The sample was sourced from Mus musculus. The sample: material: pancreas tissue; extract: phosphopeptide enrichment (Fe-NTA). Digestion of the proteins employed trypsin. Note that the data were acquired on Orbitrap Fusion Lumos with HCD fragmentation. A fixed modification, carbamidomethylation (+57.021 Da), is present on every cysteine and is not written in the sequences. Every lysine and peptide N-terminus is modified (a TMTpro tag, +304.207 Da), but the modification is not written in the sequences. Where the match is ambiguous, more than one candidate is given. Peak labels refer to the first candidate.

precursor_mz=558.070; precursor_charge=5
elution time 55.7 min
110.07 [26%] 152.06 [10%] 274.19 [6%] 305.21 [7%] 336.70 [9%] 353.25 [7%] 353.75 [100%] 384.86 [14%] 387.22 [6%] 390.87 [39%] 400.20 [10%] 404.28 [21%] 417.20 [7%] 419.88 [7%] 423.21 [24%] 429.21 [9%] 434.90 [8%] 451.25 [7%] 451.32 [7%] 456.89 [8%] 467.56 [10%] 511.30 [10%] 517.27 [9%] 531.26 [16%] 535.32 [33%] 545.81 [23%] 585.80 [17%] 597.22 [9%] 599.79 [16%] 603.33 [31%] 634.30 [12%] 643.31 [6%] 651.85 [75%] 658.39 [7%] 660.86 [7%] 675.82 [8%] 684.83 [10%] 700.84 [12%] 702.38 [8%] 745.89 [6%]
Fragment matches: 451.32: y1, 353.75: y3^2, 511.30: y6^2, 700.84: y9^2, 467.56: y9^3, 404.28: b1, 535.32: b2, 336.70: b3^2, 387.22: b4^2, 451.25: b5^2, 531.26: b6^2, 599.79: b7^2, 400.20: b7^3, 643.31: b8^2, 429.21: b8^3, 545.81: y7-H3PO4^2, 585.80: y7-H2O^2, 603.33: y8-H3PO4^2, 651.85: y9-H3PO4^2, 702.38: y10-H3PO4^2, 745.89: y11-H3PO4^2, 634.30: b8-H2O^2, 684.83: b9-H2O^2, 110.07: imm(H), 305.21: intact tag
Call: VMHTQCHSTPDS(+79.97)AEDVRK
Match confidence: 95%
Alternative assignments: VMHTQCHST(+79.97)PDSAEDVRK [5%]
The peaks do not settle the modification site.
Modified residues: phosphorylation on S12
Molecular formula: C100[13C]14H187N30[15N]4O40PS2
Protein: Alpha-2-HS-glycoprotein (Ahsg, P29699)
Residues whose order the peaks leave open: P10-S12, A13-D15, V16-R17